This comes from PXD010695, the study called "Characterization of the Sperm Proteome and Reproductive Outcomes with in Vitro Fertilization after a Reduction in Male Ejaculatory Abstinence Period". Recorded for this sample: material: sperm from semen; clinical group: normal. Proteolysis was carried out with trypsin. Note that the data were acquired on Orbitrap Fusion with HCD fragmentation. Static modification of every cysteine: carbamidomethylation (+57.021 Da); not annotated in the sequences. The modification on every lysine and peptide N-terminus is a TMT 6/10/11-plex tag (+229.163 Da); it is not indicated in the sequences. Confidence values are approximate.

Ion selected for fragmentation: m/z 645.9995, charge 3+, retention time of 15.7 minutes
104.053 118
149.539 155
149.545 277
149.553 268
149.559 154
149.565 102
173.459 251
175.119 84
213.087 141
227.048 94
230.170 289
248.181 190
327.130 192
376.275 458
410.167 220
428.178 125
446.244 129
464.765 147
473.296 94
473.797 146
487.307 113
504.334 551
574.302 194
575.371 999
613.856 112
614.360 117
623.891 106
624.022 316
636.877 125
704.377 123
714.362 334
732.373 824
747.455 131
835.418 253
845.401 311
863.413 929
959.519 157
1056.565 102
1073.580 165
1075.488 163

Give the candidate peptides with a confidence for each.
TDQASMPDNTAAQK
How sure: 0.99

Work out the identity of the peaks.
376.28 y1, 504.33 y2, 575.37 y3, 747.46 y5, 1073.58 y8, 446.24 b2, 574.30 b3, 732.37 b5, 863.41 b6, 1075.49 b8, 487.31 y2-17, 714.36 b5-18, 845.40 b6-18, 704.38 a5, 835.42 a6, 213.09 internal PD, 327.13 internal PDN, 428.18 internal PDNT, 104.05 imm M, 230.17 tag ion

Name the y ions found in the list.
y1, y2, y3, y5 and y8.

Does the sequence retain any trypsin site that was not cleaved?
Zero.

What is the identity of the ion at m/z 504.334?
m/z: 504.334 | Ion: y2 | Description: the last 2 residues (QK), charge 1+